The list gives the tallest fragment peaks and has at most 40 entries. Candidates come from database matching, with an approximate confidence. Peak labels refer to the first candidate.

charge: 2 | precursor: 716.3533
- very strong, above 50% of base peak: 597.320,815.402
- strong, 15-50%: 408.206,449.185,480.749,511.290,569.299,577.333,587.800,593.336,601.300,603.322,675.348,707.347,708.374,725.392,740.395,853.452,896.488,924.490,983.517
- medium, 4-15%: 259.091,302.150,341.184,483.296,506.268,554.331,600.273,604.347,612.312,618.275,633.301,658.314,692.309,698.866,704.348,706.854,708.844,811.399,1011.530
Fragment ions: 577.33: y5+ | 740.40: y6+ +Y | 896.49: y8+ +GV | 983.52: y9+ +S | 601.30: y11++ +AM(ox) | 302.15: b3+ +VMA | 449.19: b4+ +M(ox) | 692.31: b7+ +SGV | 569.30: y11-CH4SO++ | 707.35: precursor-H2O++
Likeliest peptide: VMAM(ox)SGVYGPIYK [99%]
Formula: C65H102N14O18S2; Mass error: -1.2 ppm; Intensity explained: 27%; Cleavages seen: 6 of 12; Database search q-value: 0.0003; Precursor neutral mass: 1430.692 Da; Stretches of unproven order: V1-M2, G6-V7, G9-K13

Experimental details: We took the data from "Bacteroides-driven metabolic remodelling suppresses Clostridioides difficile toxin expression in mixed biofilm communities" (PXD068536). Biological source: Phocaeicola dorei CL02T00C15. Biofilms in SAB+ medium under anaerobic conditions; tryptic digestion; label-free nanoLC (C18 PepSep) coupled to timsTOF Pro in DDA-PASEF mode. The sample: strain: CL02T00C15; medium: SAB+ broth. Cleavage enzyme: trypsin. Measured on timsTOF Pro.